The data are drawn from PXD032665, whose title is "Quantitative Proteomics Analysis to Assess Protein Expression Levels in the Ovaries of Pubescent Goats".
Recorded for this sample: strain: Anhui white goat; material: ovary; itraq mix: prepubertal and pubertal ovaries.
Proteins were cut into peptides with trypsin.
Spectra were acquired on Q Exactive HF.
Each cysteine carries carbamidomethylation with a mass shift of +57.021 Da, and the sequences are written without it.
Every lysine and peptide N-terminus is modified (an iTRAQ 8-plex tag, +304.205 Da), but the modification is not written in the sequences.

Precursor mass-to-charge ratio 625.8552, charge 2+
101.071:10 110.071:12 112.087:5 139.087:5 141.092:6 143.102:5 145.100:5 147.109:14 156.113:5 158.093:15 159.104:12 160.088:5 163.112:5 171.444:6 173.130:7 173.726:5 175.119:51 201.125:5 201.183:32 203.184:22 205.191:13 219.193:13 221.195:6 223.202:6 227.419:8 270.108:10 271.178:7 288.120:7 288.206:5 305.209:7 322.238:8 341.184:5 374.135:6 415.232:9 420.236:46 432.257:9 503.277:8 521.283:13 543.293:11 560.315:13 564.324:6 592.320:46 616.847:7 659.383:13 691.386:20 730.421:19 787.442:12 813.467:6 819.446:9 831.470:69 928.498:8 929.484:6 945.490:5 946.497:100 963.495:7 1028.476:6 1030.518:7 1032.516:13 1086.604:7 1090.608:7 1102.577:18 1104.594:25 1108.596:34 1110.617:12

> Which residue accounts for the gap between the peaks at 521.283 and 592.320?
The residue matching the gap of 71.037 is alanine (A), residue mass 71.037.

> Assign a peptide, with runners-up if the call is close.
{"DTAVQGSIR": 0.99}

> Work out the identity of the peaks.
101.07 = imm Q, 112.09 = imm R-NH3, 158.09 = y1-NH3, 173.13 = internal-SI-CO, 175.12 = y1, 201.13 = internal-SI, 271.18 = y2-NH3, 288.21 = y2, 415.23 = y4-NH3, 420.24 = b1, 432.26 = y4, 503.28 = b2-H2O, 521.28 = b2, 543.29 = y5-NH3, 560.32 = y5, 564.32 = a3, 592.32 = b3, 616.85 = precursor-H2O++, 659.38 = y6, 691.39 = b4, 730.42 = y7, 813.47 = y8-H2O, 819.45 = b5, 831.47 = y8, 945.49 = b7-H2O, 946.50 = b7-NH3, 963.50 = b7

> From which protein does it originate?
Peflin (PEF1, A0A8C2NIK3), residues 524 to 532.

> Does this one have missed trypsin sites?
No, none.

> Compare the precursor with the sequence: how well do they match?
The m/z should be 625.8539 in theory, so the error is +2.0 ppm.

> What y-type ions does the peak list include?
y1, y2, y4, y5, y6, y7 and y8.